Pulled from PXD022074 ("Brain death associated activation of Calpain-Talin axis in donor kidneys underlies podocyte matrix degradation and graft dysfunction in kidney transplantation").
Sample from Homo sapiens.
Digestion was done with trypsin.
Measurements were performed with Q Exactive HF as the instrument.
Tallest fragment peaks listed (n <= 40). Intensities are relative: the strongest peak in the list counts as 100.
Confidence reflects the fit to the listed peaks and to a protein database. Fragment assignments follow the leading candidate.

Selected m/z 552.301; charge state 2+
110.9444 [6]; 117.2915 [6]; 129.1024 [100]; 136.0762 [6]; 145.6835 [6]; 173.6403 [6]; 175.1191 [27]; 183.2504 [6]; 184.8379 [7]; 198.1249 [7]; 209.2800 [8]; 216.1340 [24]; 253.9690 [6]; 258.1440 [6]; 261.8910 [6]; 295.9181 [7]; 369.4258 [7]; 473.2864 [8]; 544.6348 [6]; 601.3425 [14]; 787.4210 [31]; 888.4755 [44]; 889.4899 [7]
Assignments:
175.1191  y1 +R
473.2864  y4 +ANL
601.3425  y5 +Q
787.4210  y6 +W
888.4755  y7 +T
216.1340  b2 +SK
198.1249  b2-H2O
Peptide call: SKTWQANLR (99%)
Chemical formula: C48H78N16O14; Calculated monoisotopic mass: 1102.5883 Da; Matched intensity: 44%; Bonds covered: 5 of 8; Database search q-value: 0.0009; From protein: Eukaryotic translation initiation factor 4E (EIF4E, P06730); Taxon: Homo sapiens; Residues whose order the peaks leave open: S1-K2, A6-L8